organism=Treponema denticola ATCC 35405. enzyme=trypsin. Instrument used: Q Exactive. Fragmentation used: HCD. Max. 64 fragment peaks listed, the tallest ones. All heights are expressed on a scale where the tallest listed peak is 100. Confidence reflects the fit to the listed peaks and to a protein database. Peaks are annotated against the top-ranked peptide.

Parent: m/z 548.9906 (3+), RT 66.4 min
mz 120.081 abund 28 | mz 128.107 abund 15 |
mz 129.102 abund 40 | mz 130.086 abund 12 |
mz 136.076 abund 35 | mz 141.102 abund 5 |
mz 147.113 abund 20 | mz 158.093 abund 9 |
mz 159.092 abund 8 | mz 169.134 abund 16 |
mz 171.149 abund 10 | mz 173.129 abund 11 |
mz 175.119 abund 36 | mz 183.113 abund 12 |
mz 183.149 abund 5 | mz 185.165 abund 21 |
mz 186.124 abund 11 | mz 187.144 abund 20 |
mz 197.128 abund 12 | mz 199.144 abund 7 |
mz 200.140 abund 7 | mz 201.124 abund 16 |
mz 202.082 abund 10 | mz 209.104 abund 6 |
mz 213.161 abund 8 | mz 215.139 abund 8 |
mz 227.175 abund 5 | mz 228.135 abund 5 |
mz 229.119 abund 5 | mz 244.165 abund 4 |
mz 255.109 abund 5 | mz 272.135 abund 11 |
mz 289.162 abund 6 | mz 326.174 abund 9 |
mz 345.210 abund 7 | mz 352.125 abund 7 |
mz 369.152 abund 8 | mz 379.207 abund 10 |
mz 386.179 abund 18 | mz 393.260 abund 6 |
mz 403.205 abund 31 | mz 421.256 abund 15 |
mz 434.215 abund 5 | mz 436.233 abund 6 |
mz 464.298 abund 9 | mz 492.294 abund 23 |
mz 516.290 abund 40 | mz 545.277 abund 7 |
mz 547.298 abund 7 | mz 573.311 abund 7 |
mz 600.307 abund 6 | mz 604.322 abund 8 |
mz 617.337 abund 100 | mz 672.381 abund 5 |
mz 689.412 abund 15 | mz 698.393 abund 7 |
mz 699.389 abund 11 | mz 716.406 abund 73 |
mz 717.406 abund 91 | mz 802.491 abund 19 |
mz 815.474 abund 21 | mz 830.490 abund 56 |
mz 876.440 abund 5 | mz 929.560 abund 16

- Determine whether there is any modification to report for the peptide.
  The answer is no.

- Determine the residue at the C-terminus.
  Arginine, written R.

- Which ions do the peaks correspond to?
  y1 175.12; y2 289.16; y3 403.21; y4 516.29; y5 617.34; y6 716.41; y7 815.47; b4 421.26; b5 492.29; b8 717.41; b9 830.49; b10 929.56; y1-NH3 158.09; y2-NH3 272.14; y3-NH3 386.18; y5-NH3 600.31; y6-H2O 698.39; y13-H2O++ 672.38; b8-H2O 699.39; a4 393.26; a5 464.30; a8 689.41; a9 802.49; int(VV-CO) 171.15; int(VT-CO) 173.13; int(VT-H2O) 183.11; int(LV-CO) 185.17; int(TL-CO) 187.14; int(TL-H2O) 197.13; int(VV) 199.14; int(LN-CO) 200.14; int(VT) 201.12; int(HA) 209.10; int(LV) 213.16; int(TL) 215.14; int(LN) 228.14; int(GIHA) 379.21

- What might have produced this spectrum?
  #1 IGIHAGPALVVTLNNR (confidence 0.99)

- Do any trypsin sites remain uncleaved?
  The peptide contains none.

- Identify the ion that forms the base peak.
  The peak at m/z 617.337 is the ion y5, which here means the last 5 residues (TLNNR), charge 1+.

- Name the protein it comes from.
  Adenylate/guanylate cyclase catalytic domain protein (TDE_0205, Q73R86), residues 270 to 285.

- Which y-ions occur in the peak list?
  y1, y2, y3, y4, y5, y6 and y7.